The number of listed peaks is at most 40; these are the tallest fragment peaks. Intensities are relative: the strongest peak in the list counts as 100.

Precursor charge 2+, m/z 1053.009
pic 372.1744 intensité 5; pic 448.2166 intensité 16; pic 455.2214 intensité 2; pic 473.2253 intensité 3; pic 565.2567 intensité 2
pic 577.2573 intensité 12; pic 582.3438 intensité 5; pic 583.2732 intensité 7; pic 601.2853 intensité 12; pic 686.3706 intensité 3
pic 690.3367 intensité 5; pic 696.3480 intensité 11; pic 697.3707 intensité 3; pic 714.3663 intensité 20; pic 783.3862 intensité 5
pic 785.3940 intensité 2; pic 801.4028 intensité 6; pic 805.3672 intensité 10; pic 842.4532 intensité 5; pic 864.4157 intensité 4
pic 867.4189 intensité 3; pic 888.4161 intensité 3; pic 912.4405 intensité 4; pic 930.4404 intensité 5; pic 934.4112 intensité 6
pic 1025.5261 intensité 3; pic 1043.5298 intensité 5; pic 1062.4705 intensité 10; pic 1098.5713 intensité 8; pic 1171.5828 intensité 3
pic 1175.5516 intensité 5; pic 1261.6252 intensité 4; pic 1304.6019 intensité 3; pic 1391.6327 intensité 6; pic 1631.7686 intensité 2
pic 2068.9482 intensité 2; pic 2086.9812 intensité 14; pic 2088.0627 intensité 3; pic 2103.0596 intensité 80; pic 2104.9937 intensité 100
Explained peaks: {"y3": 448.2166, "y4": 577.2573, "y5": 690.3367, "y6": 805.3672, "y7": 934.4112, "y8": 1062.4705, "y9": 1175.5516, "y10": 1304.6019, "y11": 1391.6327, "y14^2": 867.4189, "b3": 372.1744, "b4": 473.2253, "b5": 601.2853, "b6": 714.3663, "b7": 801.4028, "b8": 930.4404, "b9": 1043.5298, "b10": 1171.5828, "b4-18": 455.2214, "b5-18": 583.2732, "b6-18": 696.3480, "b7-18": 783.3862, "b8-18": 912.4405, "b9-18": 1025.5261, "a6": 686.3706, "p": 2104.9937}
Potential peptides:
1) ELETQISELQEDLESE[Carbamidomethyl]R: 70%
Measured neutral mass: 2104.003 Da

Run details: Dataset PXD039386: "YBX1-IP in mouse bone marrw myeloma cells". The biological material was derived from Mus musculus. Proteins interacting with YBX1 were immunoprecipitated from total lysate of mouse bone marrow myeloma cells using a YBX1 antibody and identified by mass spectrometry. Conditions of this sample: material: bone marrow myeloma cells; treatment: immunoprecipitation with anti-YBX1 antibody; extract: YBX1 immunoprecipitate, in-gel trypsin digest. The sample was digested using trypsin. Instrument: Q Exactive HF (fragmentation by CID).